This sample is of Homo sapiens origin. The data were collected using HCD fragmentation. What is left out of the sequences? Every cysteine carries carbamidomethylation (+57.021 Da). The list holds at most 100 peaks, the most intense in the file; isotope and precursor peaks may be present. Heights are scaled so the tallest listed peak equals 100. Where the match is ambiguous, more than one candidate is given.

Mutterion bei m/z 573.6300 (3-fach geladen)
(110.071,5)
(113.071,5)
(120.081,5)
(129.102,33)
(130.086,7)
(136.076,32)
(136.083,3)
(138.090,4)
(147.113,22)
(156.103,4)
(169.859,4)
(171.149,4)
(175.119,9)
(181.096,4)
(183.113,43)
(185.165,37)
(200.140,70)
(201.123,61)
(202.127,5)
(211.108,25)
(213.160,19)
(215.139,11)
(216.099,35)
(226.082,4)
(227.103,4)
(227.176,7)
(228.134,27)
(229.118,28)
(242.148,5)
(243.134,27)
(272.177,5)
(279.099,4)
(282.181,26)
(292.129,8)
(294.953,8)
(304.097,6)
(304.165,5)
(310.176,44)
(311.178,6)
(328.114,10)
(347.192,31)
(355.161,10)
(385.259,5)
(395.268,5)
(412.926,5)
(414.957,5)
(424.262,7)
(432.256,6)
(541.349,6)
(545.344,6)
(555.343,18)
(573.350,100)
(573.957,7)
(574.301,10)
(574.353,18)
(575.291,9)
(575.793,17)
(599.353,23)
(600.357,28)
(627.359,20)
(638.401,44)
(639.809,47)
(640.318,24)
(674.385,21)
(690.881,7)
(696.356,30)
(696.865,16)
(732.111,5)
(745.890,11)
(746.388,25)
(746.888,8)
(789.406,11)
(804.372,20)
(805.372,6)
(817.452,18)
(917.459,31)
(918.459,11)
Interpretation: EVVLESSSVDELREK
Probability: 0.99
Formula: C72H123N19O29 | Mass error: -3.0 ppm | Share of listed intensity explained: 28% | Backbone bonds with an ion: 9 of 14 | Observed mass: 1717.868 Da | Order not shown by the fragments: E1-V2, S6-V9, R13-E14
Marked peaks: a_2 (201.123); y_11^2+ (639.809); b_3-H2O (310.176); y_1-H2O (129.102); y_12^2+ (696.356); b_2 (229.118); b_2-H2O (211.108); y_1 (147.113); y_5 (674.385); y_13^2+ (745.890); y_6 (789.406); y_10^2+ (575.291); y_1-NH3 (130.086); y_4 (545.344); b_3-H2O 13C (311.178); y_3 (432.256); a_2 13C (202.127)